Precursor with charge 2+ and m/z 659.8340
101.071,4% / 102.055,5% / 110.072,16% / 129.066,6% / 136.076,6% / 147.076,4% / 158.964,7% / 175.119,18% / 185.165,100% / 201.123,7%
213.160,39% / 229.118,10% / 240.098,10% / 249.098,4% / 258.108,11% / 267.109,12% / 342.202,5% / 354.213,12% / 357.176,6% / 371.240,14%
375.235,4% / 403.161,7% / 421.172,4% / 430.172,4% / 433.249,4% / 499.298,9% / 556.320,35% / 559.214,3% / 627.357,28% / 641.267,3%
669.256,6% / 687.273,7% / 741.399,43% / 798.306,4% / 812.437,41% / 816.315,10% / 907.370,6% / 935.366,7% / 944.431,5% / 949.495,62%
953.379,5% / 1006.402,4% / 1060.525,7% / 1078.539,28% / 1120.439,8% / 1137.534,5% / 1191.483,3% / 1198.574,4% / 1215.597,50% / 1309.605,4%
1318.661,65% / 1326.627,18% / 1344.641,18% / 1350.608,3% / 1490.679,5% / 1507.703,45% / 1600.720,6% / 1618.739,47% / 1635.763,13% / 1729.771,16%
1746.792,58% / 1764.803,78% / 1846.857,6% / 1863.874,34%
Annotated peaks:
175.119 y(1) +R
375.235 y(3) +TV
229.118 b(2) +VE
342.202 b(3) +I
944.431 b(8)
201.123 a(2)
1318.661 p
102.055 E immonium
Peptide: VEISREDDTVR 90%
PTMs: none
Theoretical neutral mass: 1317.6525 Da
Mass error: +0.7 ppm
Share of listed intensity explained: 11%
Protein match: Uncharacterized protein (NCAV_0607, A0A2K5AQ86)
Position in protein: 234-244
Protein's organism: Candidatus Nitrosocaldus
Stretches of unproven order: V1-E2, S4-D8, T9-V10

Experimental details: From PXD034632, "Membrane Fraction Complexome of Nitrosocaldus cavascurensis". The analysed material came from Candidatus Nitrosocaldus cavascurensis. Sample conditions: material: cell membrane fraction; medium: freshwater medium with 1 mM ammonium chloride and 1 mM pyruvate; setting: bioreactor batch culture at 68 °C, pH 7.0; extract: n-dodecyl-beta-D-maltoside solubilized membrane proteins, blue-native PAGE gel bands. Digestion enzyme: trypsin. Measurements were performed with Q Exactive HF as the instrument. Processing: isotope clusters collapsed and converted to charge 1; other peaks left as measured.